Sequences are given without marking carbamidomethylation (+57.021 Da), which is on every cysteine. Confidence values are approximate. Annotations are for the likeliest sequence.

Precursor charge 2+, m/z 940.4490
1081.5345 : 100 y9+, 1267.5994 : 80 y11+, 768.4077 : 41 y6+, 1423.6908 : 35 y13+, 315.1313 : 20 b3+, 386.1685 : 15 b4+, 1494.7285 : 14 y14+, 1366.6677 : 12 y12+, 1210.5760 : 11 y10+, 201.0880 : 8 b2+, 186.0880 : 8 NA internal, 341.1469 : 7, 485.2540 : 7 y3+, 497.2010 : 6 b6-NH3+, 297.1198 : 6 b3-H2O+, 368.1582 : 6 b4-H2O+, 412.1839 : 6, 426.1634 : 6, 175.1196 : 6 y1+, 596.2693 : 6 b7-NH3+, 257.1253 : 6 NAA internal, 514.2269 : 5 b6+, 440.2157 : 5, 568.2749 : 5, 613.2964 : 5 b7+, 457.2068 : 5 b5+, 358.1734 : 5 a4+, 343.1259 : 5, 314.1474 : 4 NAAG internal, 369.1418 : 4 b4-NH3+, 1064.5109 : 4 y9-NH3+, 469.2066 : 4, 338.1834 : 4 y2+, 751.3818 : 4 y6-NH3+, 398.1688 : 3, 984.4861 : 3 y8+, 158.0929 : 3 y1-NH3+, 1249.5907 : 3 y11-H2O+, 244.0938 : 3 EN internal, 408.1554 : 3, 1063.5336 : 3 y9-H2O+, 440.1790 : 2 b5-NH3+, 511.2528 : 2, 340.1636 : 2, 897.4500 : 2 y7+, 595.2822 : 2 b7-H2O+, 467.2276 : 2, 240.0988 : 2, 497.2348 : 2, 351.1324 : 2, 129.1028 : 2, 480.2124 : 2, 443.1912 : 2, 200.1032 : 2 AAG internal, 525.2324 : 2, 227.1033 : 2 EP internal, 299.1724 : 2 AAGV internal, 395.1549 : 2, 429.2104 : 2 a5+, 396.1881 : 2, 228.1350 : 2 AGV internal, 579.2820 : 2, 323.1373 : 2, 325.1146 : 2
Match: AENAAGVGEPSEPSVFYR
Assignment confidence: 99%
Next best: none close
Modifications: none
Formula: C82H122N22O29
Calculated mass: 1878.8748 Da
Error: +4.6 ppm
Cleavages seen: 14 of 17
From protein: Titin (TTN, Q8WZ42)
Taxon: Homo sapiens
Residues whose order the peaks leave open: A1-E2, P13-V15

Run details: Sample origin: Homo sapiens. Sample conditions: clinical group: histologically normal; time: adult; material: heart; extract: basic reversed-phase peptide fractionation; method: basic reversed-phase fractionation, LTQ Orbitrap Velos; fraction: 23. Note that fragmentation was by HCD.